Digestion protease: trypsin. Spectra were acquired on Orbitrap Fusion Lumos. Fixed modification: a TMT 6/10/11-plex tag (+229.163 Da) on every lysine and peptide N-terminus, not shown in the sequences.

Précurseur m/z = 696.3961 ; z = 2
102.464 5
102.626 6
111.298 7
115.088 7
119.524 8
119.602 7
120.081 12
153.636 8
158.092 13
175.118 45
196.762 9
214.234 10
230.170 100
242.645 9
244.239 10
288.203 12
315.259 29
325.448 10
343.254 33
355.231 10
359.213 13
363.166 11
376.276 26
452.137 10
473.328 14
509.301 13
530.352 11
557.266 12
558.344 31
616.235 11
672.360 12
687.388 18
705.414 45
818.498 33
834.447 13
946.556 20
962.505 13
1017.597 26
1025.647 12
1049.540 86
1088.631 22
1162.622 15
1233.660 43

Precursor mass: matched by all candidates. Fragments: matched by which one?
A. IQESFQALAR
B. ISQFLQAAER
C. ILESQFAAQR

B (ISQFLQAAER).

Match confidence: near certain, 99%
Identified fragments: 175.118 (y1) | 834.447 (y7) | 962.505 (y8) | 1049.540 (y9) | 343.254 (b1) | 558.344 (b3) | 705.414 (b4) | 818.498 (b5) | 946.556 (b6) | 1017.597 (b7) | 1088.631 (b8) | 158.092 (y1-NH3) | 557.266 (y5-NH3) | 315.259 (a1) | 530.352 (a3) | 363.166 (internal SQF) | 120.081 (Imm-F) | 230.170 (cleaved tag)